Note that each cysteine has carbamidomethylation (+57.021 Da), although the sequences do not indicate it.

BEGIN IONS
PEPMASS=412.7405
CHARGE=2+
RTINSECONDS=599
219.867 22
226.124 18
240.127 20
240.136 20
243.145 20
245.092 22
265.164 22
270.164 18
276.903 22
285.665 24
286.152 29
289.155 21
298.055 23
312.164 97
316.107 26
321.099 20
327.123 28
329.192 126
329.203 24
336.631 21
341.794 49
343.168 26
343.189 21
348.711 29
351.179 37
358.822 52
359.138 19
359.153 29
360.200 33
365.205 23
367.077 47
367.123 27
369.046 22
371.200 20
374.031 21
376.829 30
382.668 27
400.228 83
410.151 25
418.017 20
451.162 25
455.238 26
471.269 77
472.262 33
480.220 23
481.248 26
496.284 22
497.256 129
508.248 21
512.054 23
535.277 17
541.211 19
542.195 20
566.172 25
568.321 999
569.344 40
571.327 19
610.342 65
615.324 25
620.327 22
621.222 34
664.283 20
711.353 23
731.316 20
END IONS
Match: AGKPAAPGR
Match probability: 99%
Theoretical neutral mass: 823.4664 Da; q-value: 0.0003; Protein match: Cobaltochelatase subunit CobT (CCNA_00708, A0A0H3C7M1); Organism: Caulobacter vibrioides; Precursor neutral mass: 823.466 Da
Annotation:
b(3)-NH3 240.136
y(3)-NH3 312.164
y(3) 329.192
y(7)++ 348.711
y(4) 400.228
y(5) 471.269
b(6) 496.284
y(6) 568.321

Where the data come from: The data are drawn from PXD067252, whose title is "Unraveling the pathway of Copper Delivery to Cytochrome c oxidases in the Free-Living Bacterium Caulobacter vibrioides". The sample comes from Caulobacter vibrioides NA1000. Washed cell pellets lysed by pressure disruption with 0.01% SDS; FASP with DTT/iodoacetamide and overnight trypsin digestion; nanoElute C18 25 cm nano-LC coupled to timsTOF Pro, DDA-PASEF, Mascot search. Digestion enzyme: trypsin. The instrument in this experiment was timsTOF Pro.